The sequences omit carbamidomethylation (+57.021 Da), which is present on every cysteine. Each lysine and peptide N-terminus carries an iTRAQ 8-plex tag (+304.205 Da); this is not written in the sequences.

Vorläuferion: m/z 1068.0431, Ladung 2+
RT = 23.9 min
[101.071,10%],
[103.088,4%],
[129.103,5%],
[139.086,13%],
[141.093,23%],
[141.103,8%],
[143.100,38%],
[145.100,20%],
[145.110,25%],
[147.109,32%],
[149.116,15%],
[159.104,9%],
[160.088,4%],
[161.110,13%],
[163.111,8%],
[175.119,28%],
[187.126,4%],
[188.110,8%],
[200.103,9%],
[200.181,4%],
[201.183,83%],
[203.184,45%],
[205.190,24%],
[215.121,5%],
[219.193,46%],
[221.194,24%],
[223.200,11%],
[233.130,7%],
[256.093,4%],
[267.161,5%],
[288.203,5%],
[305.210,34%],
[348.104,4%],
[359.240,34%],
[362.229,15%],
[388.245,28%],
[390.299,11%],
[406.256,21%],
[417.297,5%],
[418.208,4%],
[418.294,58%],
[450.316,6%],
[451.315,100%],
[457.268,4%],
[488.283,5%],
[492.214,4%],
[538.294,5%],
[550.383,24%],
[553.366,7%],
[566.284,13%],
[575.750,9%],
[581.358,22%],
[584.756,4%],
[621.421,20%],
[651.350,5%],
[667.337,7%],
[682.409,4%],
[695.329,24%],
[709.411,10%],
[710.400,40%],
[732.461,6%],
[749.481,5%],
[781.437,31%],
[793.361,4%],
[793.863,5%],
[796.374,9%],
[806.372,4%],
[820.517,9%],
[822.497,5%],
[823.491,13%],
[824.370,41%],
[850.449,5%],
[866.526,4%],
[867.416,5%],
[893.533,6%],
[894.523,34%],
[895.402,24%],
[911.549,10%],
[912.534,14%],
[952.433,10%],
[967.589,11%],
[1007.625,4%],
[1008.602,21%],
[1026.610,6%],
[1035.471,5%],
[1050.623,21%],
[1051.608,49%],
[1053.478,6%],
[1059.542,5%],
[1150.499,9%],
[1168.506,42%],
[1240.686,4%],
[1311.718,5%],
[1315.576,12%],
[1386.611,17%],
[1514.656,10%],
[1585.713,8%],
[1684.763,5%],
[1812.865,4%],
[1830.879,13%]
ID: TCEEAGTDFAQAVK
ID confidence: 0.99
Runners-up: n/a
Elemental formula: C77[13C]14H147N23[15N]2O31S
Theoretical neutral mass: 2134.0826 Da
Intensity explained: 33%
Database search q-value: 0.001
From protein: Flavoprotein (MAE_61610, B0JKC9)
Residues: 391-404
Organism: Microcystis aeruginosa
Measured neutral mass: 2134.072 Da
Order taken from the database: none
Peak annotations:
  101.071 Imm-Q
  305.210 whole tag
  406.256 b1
  418.208 FAQA internal
  451.315 y1
  538.294 a2
  550.383 y2
  566.284 b2
  621.421 y3
  667.337 a3
  695.329 b3
  732.461 y4-NH3
  749.481 y4
  796.374 a4
  806.372 b4-H2O
  820.517 y5
  824.370 b4
  867.416 a5
  895.402 b5
  952.433 b6
  967.589 y6
  1035.471 b7-H2O
  1053.478 b7
  1059.542 precursor-NH3^2+
  1150.499 b8-H2O
  1168.506 b8
  1240.686 y9
  1311.718 y10
  1315.576 b9
  1386.611 b10
  1514.656 b11
  1585.713 b12
  1684.763 b13

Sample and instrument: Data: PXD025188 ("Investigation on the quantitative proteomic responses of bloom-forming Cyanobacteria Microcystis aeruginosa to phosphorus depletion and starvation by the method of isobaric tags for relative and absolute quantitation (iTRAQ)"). Sample: Microcystis aeruginosa. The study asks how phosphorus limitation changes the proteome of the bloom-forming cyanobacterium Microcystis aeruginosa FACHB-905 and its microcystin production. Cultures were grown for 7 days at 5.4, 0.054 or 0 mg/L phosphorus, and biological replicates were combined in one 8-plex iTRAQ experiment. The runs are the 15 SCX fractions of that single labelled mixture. Sample conditions: strain: FACHB-905; material: cells; medium: BG-11 with varied phosphorus; time: 7 days; mixed conditions: phosphorus 5.4 mg/L (2 replicates), 0.054 mg/L (3 replicates), 0 mg/L (3 replicates); fraction: SCX fraction 6. Digested with trypsin. Acquisition: HCD on Q Exactive HF.